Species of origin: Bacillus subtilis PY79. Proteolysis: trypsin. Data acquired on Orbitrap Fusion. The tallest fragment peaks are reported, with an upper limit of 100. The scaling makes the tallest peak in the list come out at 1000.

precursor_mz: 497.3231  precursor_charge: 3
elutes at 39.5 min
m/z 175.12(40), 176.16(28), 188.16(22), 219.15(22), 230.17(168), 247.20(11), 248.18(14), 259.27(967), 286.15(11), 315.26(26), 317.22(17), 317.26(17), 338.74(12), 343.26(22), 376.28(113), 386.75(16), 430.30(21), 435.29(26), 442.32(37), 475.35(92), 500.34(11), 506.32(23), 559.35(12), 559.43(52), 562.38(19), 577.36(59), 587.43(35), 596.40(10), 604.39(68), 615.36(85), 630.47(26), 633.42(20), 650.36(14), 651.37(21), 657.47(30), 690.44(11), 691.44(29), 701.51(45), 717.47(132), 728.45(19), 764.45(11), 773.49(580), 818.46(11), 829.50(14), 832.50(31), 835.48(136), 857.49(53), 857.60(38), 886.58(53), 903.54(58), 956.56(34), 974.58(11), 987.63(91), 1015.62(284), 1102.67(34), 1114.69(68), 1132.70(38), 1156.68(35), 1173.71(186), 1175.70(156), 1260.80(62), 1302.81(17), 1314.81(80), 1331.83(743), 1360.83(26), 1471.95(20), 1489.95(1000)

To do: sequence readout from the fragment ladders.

Given a precursor m/z of 497.3231 and a charge of 3+, the neutral mass equals 1488.947 Da.

y fragments, read from the C-terminus, starting with one water and one proton (19.018):
y1 376.28: +357.26 = K(+229.16)
y2 475.35: +99.07 = V
y3 604.39: +129.04 = E
y4 717.47: +113.08 = L/I
y5 832.50: +115.03 = D
y6 903.54: +71.04 = A
Between the last y ion and the whole peptide (MH+): 586.41 = K(+229.16) with the terminal +229.16

The b ladder begins at 1.007 (a proton) and is read from the N-terminus:
b1 587.43: +586.42 = K(+229.16) with the terminal +229.16
b(n) 773.49: +186.06 = a gap, perhaps W, or A + D, or E + G
b(n) 886.58: +113.09 = L/I
b(n) 1015.62: +129.04 = E
b(n) 1114.69: +99.07 = V
Step from the last b ion to MH+ less water: 357.25 = K(+229.16)

The matching sequence is (tmt)-K(tmt)ADIEVK(tmt), which has a calculated mass of 1488.948 Da. The masses do not tell L from I, so that choice is not read from the ladders.

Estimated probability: 0.99
Annotated peaks: 230.17 -> whole tag | 376.28 -> y1+ | 475.35 -> y2+ | 559.43 -> a1+ | 587.43 -> b1+ | 604.39 -> y3+ | 630.47 -> a2+ | 717.47 -> y4+ | 773.49 -> b3+ | 832.50 -> y5+ | 886.58 -> b4+ | 903.54 -> y6+ | 987.63 -> a5+ | 1015.62 -> b5+ | 1114.69 -> b6+